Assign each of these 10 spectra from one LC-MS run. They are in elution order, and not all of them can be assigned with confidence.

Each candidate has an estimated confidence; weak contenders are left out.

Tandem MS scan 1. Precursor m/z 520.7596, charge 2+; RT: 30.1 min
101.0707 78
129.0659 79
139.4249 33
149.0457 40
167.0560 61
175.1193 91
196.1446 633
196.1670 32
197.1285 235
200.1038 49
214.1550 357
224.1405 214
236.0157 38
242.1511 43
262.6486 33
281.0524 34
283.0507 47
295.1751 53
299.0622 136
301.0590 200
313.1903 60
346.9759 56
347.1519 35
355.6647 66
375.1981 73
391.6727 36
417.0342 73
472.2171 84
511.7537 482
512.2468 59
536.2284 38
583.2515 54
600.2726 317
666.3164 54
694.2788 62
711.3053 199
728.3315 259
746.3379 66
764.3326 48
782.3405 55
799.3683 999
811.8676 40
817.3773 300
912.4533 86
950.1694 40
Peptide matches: {"QIAQQD(-h2o)AER": "90%"}
PTMs: dehydration on D6
Formula: C42H69N15O16
Share of listed intensity explained: 61%
Cleavages seen: 7 of 8
Taxon: Saccharomyces cerevisiae
Measured neutral mass: 1039.505 Da
Order taken from the database: A7-E8
Peaks accounted for: 799.3683 y7; 511.7537 prec-H2O 2+; 214.1550 a2; 600.2726 y5; 728.3315 y6; 224.1405 b2-H2O; 711.3053 y6-NH3; 175.1193 y1; 912.4533 y8; 472.2171 y4; 101.0707 a1; 375.1981 y3; 355.6647 y6-H2O 2+; 313.1903 b3; 512.2468 prec-NH3 2+; 782.3405 y7-NH3; 666.3164 b6; 583.2515 y5-NH3; 295.1751 b3-H2O; 200.1038 internal-AQ; 242.1511 b2; 391.6727 y7-NH3 2+

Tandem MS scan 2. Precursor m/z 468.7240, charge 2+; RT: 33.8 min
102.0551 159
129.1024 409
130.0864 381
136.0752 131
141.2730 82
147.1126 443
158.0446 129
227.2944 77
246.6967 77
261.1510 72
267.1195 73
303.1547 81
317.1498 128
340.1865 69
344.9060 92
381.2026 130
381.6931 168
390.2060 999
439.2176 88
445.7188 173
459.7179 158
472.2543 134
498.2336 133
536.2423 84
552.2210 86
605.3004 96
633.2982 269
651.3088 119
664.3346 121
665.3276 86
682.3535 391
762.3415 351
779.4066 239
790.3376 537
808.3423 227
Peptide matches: {"(fo)-EPSRYEK": "90%"}
PTMs: formylation on the N-terminus
Formula: C40H61N11O15
Share of listed intensity explained: 76%
Cleavages seen: 4 of 6
Taxon: Saccharomyces cerevisiae
Measured neutral mass: 935.433 Da
Order taken from the database: S3-R4, Y5-E6
Peaks accounted for: 390.2060 y6 2+; 790.3376 b6; 147.1126 y1; 129.1024 y1-H2O; 682.3535 y5; 130.0864 y1-NH3; 762.3415 a6; 633.2982 internal-PSRYE; 779.4066 y6; 381.6931 y6-NH3 2+; 102.0551 imm. E; 459.7179 prec-H2O 2+; 498.2336 b4; 136.0752 imm. Y; 381.2026 y6-H2O 2+; 158.0446 b1; 664.3346 y5-H2O; 439.2176 y3; 665.3276 y5-NH3

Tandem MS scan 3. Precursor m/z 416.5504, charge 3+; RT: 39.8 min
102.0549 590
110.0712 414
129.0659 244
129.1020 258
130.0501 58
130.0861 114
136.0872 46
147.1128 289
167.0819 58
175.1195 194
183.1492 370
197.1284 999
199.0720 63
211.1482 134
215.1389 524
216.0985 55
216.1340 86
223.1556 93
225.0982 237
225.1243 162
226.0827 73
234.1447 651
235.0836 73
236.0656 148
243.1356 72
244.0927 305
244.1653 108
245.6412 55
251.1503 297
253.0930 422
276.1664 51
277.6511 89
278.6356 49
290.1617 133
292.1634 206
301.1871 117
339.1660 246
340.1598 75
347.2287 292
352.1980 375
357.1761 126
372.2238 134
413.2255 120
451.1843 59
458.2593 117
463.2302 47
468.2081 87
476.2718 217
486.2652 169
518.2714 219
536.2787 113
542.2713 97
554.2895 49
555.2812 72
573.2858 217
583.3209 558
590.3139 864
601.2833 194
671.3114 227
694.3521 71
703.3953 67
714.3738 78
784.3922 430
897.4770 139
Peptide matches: {"HLTPSEPNAGPK": "99%"}
PTMs: none
Formula: C54H86N16O18
Share of listed intensity explained: 32%
Cleavages seen: 9 of 11
Taxon: Saccharomyces cerevisiae
Measured neutral mass: 1246.629 Da
Order taken from the database: H1-L2, P4-S5
Peaks accounted for: 102.0549 imm. E; 583.3209 y6; 110.0712 imm. H; 352.1980 b3; 251.1503 b2; 147.1128 y1; 129.1020 y1-H2O; 518.2714 b5-H2O; 292.1634 y6 2+; 486.2652 y5; 372.2238 y4; 301.1871 y3; 130.0861 y1-NH3; 536.2787 b5; 244.1653 y2; 223.1556 a2; 340.1598 internal-PNAG; 694.3521 y7-H2O

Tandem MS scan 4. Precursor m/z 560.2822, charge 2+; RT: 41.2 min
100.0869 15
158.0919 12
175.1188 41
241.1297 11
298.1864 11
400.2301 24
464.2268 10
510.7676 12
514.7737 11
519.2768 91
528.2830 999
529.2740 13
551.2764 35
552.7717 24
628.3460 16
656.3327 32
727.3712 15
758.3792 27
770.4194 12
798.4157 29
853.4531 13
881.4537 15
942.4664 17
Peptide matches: {"(fo)-IRTQEAAM(ox)R": "35%"}
Measured neutral mass: 1118.550 Da
Peaks accounted for: 528.2830 prec-CH4SO 2+; 175.1188 y1; 551.2764 prec-H2O 2+; 656.3327 b5; 798.4157 b7; 758.3792 y7-CH4SO; 400.2301 y4-CH4SO; 727.3712 b6; 529.2740 y5-CH4SO; 158.0919 y1-NH3; 298.1864 b2; 464.2268 y4

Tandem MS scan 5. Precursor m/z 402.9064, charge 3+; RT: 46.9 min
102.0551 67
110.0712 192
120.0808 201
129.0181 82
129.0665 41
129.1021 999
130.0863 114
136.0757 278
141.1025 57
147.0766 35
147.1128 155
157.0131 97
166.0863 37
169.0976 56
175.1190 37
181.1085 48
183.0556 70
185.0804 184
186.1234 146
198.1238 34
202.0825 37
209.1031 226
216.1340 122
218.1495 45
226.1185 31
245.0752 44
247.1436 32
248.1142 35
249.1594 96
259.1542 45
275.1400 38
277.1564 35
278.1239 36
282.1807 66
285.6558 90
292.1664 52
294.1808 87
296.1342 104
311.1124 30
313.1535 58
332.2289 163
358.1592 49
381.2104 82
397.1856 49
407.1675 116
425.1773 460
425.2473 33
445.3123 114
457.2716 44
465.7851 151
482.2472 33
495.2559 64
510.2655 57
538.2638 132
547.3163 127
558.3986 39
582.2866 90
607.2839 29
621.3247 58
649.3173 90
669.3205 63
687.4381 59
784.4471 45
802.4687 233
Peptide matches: {"LYKDEIIK(cam)K": "90%"}
PTMs: carbamidomethylation on K8
Formula: C56H95N13O16
Share of listed intensity explained: 44%
Cleavages seen: 8 of 8
Taxon: Saccharomyces cerevisiae
Measured neutral mass: 1205.697 Da
Order taken from the database: none
Peaks accounted for: 129.1021 y1-H2O; 136.0757 imm. Y; 802.4687 y6; 332.2289 y2; 147.1128 y1; 465.7851 y7 2+; 547.3163 y8 2+; 445.3123 y3; 130.0863 y1-NH3; 249.1594 a2; 649.3173 b5; 102.0551 imm. E; 687.4381 y5; 621.3247 a5; 358.1592 internal-DEI; 784.4471 y6-H2O; 457.2716 y7-NH3 2+; 558.3986 y4; 277.1564 b2

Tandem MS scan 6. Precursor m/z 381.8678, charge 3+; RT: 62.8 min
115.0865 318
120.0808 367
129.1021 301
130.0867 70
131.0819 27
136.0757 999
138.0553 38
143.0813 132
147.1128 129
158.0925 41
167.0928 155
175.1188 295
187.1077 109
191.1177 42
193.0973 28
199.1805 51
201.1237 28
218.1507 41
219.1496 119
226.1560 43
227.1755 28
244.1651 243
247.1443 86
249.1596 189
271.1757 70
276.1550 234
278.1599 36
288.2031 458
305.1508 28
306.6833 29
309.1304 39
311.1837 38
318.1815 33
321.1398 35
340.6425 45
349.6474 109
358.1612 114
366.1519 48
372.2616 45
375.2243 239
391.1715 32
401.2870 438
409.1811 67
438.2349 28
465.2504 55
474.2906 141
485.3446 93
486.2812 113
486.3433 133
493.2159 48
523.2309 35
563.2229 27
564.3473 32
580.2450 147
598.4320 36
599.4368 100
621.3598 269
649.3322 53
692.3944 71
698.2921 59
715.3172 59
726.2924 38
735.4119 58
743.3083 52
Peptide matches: {"DVH(cam)NGYILR": "70%"}
Measured neutral mass: 1142.582 Da
Peaks accounted for: 136.0757 imm. Y; 288.2031 y2; 401.2870 y3; 175.1188 y1; 621.3598 y5; 580.2450 b5; 187.1077 a2; 271.1757 y2-NH3; 409.1811 b3; 715.3172 a6; 735.4119 y6; 465.2504 y7 2+; 743.3083 b6; 199.1805 internal-IL-CO; 366.1519 internal-H(cam)NG; 158.0925 y1-NH3; 309.1304 internal-H(cam)N; 311.1837 y5 2+; 726.2924 b6-NH3; 523.2309 b4; 564.3473 y4; 391.1715 b3-H2O; 227.1755 internal-IL; 563.2229 b5-NH3

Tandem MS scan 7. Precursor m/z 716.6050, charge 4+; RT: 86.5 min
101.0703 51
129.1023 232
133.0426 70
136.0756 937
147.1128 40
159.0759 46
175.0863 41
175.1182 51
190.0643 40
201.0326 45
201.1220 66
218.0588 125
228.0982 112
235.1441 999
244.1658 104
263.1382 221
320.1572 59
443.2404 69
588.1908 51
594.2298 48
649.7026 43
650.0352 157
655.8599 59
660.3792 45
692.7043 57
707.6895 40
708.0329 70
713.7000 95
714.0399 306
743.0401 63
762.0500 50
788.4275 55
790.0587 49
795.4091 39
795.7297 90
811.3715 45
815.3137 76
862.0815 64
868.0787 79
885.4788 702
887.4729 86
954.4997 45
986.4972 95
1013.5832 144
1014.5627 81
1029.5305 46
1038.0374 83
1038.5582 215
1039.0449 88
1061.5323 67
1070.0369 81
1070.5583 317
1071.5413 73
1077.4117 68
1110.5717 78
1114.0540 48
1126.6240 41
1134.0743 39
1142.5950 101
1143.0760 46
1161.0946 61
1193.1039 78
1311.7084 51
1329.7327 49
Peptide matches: {"YVGC(cam)TGSPAGSHTIM(ox)W(ox)LKPTVNEVAR": "30%"}
Measured neutral mass: 2862.391 Da
Peaks accounted for: 235.1441 a2; 136.0756 imm. Y; 885.4788 y8; 263.1382 b2; 1013.5832 y9; 218.0588 internal-GC(cam); 713.7000 y19 3+; 1070.0369 y19 2+; 133.0426 imm. C(cam); 443.2404 y8 2+; 1061.5323 y19-NH3 2+; 201.1220 internal-TV; 320.1572 b3; 655.8599 y11-H2O 2+; 788.4275 y7; 175.1182 y1; 1311.7084 y11-NH3; 159.0759 internal-TG; 190.0643 internal-GC(cam)-CO; 795.4091 y22 3+

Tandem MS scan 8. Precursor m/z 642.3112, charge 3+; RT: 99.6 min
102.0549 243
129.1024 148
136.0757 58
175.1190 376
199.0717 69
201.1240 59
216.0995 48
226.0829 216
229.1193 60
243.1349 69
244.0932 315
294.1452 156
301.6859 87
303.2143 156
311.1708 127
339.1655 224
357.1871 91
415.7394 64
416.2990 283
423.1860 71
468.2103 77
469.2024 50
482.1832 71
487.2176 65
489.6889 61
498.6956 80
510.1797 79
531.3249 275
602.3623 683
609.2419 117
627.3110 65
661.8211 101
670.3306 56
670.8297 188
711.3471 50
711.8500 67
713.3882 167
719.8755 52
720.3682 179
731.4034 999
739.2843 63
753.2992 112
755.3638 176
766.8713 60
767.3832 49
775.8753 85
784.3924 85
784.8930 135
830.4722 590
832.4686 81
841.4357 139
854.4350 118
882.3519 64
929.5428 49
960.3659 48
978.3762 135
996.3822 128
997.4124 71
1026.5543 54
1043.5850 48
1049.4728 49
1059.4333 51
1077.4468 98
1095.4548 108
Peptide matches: {"ENLEVSGENVVEADLKR and an aluminium ion in place of three protons (+23.958 Da), position not fixed by the fragments": "90%"}
Taxon: Saccharomyces cerevisiae
Measured neutral mass: 1923.912 Da
Peaks accounted for: 731.4034 y6; 602.3623 y5; 830.4722 y7; 175.1190 y1; 244.0932 b2; 416.2990 y3; 531.3249 y4; 102.0549 a1; 339.1655 b3-H2O; 226.0829 b2-H2O; 670.8297 y12 2+; 720.3682 y13 2+; 713.3882 y6-H2O; 303.2143 y2; 841.4357 y15 2+; 784.8930 y14 2+; 978.3762 b9-H2O; 996.3822 b9; 1095.4548 b10; 661.8211 y12-H2O 2+; 1077.4468 b10-H2O; 301.6859 y5 2+; 775.8753 y14-H2O 2+; 468.2103 b4-H2O; 243.1349 internal-LE; 711.8500 y13-NH3 2+; 627.3110 y11 2+; 415.7394 y7 2+; 882.3519 b8; 229.1193 internal-EV; 201.1240 internal-EV-CO; 1026.5543 y9-NH3; 711.3471 y13-H2O 2+; 929.5428 y8; 216.0995 a2; 1043.5850 y9

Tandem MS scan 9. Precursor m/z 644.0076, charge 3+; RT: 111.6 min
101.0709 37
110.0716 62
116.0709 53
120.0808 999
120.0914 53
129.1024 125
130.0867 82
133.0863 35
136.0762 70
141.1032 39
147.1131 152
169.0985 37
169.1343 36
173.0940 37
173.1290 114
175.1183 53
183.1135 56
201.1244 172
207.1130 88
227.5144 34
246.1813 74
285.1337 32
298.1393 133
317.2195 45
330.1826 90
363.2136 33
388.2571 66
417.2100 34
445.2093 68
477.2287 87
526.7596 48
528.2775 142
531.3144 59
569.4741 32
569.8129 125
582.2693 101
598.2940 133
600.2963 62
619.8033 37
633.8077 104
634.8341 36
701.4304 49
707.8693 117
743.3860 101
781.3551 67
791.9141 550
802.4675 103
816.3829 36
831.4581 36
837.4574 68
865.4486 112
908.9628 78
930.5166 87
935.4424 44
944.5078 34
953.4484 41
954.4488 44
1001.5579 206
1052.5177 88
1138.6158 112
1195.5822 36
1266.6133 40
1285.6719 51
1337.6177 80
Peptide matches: {"ISFPAEFHAQTAVE(me)AAVK": "90%"}
PTMs: methylation on E14
Formula: C89H136N22O26
Share of listed intensity explained: 73%
Cleavages seen: 16 of 17
Taxon: Saccharomyces cerevisiae
Measured neutral mass: 1929.001 Da
Order taken from the database: A12-V13
Peaks accounted for: 120.0808 imm. F; 791.9141 y15 2+; 1001.5579 y10; 201.1244 b2; 147.1131 y1; 528.2775 y15 3+; 298.1393 internal-PAE; 129.1024 y1-H2O; 569.8129 y11 2+; 707.8693 y13 2+; 173.1290 a2; 865.4486 y16 2+; 1138.6158 y11; 802.4675 y8; 743.3860 y14 2+; 582.2693 internal-PAEFH; 330.1826 b3-H2O; 930.5166 y9; 130.0867 y1-NH3; 908.9628 y17 2+; 246.1813 y2; 445.2093 internal-FPAE; 388.2571 y4; 110.0716 imm. H; 531.3144 y5; 183.1135 b2-H2O; 1285.6719 y12; 701.4304 y7; 317.2195 y3; 141.1032 internal-PA-CO; 169.0985 internal-PA; 101.0709 imm. Q; 173.0940 internal-TA; 634.8341 y12-NH3 2+; 285.1337 internal-FH

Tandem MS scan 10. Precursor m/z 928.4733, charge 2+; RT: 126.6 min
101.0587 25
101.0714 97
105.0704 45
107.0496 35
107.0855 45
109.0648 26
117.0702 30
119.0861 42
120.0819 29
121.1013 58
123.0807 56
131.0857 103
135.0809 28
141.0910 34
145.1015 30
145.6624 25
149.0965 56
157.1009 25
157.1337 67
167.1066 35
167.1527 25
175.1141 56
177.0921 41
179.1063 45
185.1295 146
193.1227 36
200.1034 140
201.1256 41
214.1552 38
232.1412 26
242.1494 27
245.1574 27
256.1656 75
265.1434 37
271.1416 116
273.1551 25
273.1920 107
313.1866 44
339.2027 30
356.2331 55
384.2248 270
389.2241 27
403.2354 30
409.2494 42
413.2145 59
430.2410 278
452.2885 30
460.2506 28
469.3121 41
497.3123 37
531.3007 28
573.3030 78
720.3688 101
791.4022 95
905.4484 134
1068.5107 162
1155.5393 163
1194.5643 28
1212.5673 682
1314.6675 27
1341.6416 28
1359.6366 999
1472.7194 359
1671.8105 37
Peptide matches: {"LAAQIFGSYNAFE(me)PASR": "90%"}
PTMs: methylation on E13
Formula: C85H126N22O25
Share of listed intensity explained: 74%
Cleavages seen: 12 of 16
Taxon: Saccharomyces cerevisiae
Measured neutral mass: 1854.932 Da
Order taken from the database: L1-A2, P14-R17
Peaks accounted for: 1359.6366 y12; 1212.5673 y11; 1472.7194 y13; 430.2410 y4; 384.2248 b4; 1155.5393 y10; 1068.5107 y9; 185.1295 b2; 200.1034 internal-AQ; 905.4484 y8; 271.1416 internal-AAQ; 720.3688 y6; 101.0714 imm. Q; 791.4022 y7; 573.3030 y5; 256.1656 b3; 157.1337 a2; 413.2145 y4-NH3; 313.1866 internal-AQI; 469.3121 a5; 214.1552 internal-QI-CO; 1671.8105 y15; 497.3123 b5; 120.0819 imm. F; 1194.5643 y11-H2O; 242.1494 internal-QI

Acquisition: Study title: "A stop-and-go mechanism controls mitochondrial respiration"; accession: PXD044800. Taxonomy: Saccharomyces cerevisiae. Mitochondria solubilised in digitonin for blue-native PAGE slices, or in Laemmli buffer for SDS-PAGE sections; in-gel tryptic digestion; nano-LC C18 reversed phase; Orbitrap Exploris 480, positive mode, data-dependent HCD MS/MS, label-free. Experimental condition: material: mitochondria. Enzyme: trypsin. The data come from Orbitrap Exploris 480.